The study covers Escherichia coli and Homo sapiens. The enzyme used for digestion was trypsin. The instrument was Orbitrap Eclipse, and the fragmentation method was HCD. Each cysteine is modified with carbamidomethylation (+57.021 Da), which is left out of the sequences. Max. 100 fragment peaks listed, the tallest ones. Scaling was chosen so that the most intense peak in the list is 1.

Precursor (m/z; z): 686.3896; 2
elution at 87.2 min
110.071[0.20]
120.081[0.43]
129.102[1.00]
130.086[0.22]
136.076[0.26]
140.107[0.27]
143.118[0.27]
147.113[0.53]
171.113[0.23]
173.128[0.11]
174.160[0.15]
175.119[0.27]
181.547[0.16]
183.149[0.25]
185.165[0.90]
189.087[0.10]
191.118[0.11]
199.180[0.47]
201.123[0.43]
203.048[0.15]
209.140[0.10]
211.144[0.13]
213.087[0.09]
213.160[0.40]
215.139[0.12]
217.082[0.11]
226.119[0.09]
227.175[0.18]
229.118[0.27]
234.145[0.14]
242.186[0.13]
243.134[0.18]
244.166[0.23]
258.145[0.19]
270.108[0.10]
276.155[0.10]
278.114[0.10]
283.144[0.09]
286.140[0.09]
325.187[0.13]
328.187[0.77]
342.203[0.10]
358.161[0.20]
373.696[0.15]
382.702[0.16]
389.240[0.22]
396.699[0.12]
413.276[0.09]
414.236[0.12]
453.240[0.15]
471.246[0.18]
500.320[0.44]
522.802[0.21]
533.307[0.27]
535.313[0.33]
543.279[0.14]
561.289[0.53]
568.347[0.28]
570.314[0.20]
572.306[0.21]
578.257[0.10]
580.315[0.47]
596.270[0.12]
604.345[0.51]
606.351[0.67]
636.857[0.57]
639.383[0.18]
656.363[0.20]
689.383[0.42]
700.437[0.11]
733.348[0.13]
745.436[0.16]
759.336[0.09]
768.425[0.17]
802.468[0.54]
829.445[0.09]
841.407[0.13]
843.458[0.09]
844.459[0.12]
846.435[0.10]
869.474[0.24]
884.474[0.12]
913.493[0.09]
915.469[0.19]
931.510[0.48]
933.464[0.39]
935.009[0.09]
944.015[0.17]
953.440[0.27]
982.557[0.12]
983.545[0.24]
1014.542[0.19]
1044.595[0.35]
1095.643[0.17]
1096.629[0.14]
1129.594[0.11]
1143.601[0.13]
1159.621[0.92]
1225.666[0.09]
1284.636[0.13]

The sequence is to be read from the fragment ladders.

The precursor at m/z 686.3896, charge 2+, has a neutral mass of 1370.765 Da.

In the y series, reading runs from the C-terminus and begins at water plus a proton (19.018):
y1 147.113: +128.095 = K
y2 276.155: +129.042 = E
y3 389.240: +113.085 = L/I
y5 561.289: +172.049 = a gap that could be D + G
y6 689.383: +128.094 = K
y7 802.468: +113.085 = L/I
y8 931.510: +129.042 = E
y9 1044.595: +113.085 = L/I
y10 1159.621: +115.026 = D
Subtract the last y ion from the whole peptide (MH+): 212.15 = a gap that could be L/I + V

b series, read from the N-terminus, starting from a proton (1.007):
b2 213.160: +212.153 = a gap that could be L/I + V
b3 328.187: +115.027 = D
b5 570.314: +242.127 = a gap that could be E + L/I, or K + N
b ion 983.545: +413.231 = an unresolved gap
b ion 1096.629: +113.084 = L/I
b ion 1225.666: +129.037 = E
Whole peptide (MH+, less water) minus the last b ion: 128.10 = K

Together the steps give [212.153]DLELK[172.049]LEK, with each open stretch written as its mass. Read L as L or I.

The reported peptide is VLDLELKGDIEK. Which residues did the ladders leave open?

212.153 Da is VL, whose residues add up to 212.152.
172.049 Da is GD, whose residues add up to 172.048.
Peptide mass: 1370.766 Da (calculated).

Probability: 99%
Marked peaks: 147.113: y1 +K; 276.155: y2 +E; 389.240: y3 +I; 561.289: y5 +GD; 689.383: y6 +K; 802.468: y7 +L; 931.510: y8 +E; 1044.595: y9 +L; 522.802: y9(2+); 1159.621: y10 +D; 580.315: y10(2+); 636.857: y11(2+) +L; 213.160: b2 +VL; 328.187: b3 +D; 570.314: b5 +LE; 983.545: b9; 1096.629: b10 +I; 1225.666: b11 +E; 129.102: y1-18; 130.086: y1-17; 258.145: y2-18; 543.279: y5-18; 913.493: y8-18; 185.165: a2; 286.140: int(GDI); 342.203: int(LDL); 358.161: int(DLE); 414.236: int(LKGD); 471.246: int(LDLE)